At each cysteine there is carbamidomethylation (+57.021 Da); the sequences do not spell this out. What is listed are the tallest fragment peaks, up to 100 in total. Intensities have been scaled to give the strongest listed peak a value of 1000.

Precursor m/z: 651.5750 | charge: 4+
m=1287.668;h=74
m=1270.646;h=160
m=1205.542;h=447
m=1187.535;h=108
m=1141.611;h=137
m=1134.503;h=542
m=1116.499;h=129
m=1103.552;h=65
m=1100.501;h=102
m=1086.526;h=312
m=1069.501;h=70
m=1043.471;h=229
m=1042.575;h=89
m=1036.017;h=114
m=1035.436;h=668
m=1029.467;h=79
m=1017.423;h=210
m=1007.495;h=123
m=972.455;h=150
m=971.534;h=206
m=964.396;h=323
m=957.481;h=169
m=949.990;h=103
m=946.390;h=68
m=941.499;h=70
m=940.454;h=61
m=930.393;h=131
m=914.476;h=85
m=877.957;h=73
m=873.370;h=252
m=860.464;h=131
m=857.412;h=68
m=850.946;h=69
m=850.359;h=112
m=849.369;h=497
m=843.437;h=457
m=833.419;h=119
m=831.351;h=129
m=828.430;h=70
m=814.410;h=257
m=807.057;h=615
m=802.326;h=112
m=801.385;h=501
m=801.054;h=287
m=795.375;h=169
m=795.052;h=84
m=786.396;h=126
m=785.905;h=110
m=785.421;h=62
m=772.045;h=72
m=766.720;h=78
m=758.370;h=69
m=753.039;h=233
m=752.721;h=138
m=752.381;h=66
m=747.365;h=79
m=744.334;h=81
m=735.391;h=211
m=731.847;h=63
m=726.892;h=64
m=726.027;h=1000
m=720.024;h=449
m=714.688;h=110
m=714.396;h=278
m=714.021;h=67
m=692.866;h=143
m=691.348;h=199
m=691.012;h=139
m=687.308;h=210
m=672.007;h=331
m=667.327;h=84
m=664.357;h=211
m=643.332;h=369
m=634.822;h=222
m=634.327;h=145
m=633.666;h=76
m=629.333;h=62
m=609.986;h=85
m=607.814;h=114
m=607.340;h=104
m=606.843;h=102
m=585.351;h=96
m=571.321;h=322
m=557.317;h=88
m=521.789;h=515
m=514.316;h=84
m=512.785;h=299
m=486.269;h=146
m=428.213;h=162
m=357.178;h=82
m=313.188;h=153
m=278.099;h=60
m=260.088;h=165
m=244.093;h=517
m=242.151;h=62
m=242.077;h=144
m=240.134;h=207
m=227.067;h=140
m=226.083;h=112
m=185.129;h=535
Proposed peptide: AIQDPRLFAEEKAVADTRDQADGS, probability 0.99
Modifications: none; Monoisotopic mass: 2602.2623 Da; Mass error: +3.3 ppm; Intensity explained: 44%; Protein: Polymeric immunoglobulin receptor (PIGR, P01833); Position in protein: 598-621; Species: Homo sapiens; Order not fixed by the main ion series: A1-I2, P5-E10, T17-Q20
Peak assignments: 278.099 y3+; 849.369 y8+; 964.396 y9+; 1035.436 y10+; 1134.503 y11+; 1205.542 y12+; 667.327 y13++; 731.847 y14++; 726.027 y20+++; 807.057 y22+++; 185.129 b2+; 313.188 b3+; 428.213 b4+; 1141.611 b10+; 1270.646 b11+; 735.391 b13++; 877.957 b16++; 752.381 b20+++; 814.410 b22+++; 833.419 b23+++; 260.088 y3-H2O+; 831.351 y8-H2O+; 946.390 y9-H2O+; 1017.423 y10-H2O+; 1116.499 y11-H2O+; 1187.535 y12-H2O+; 242.151 internal AVA; 244.093 internal ADG; 357.178 internal IQD; 514.316 internal PRLF; 585.351 internal PRLFA; 714.396 internal PRLFAE; 752.721 b20+++ isotope

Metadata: The sample was prepared from Homo sapiens. The study asks whether peptides from dietary cow's milk proteins pass into human breast milk. Breast milk from mothers drinking a cup of bovine milk daily was compared, in blinded assays, with milk from mothers on a strict dairy-free diet, using LC-MS/MS peptide identification alongside Western blot and ELISA. Conditions of this sample: material: breast milk. The experiment used HCD for fragmentation.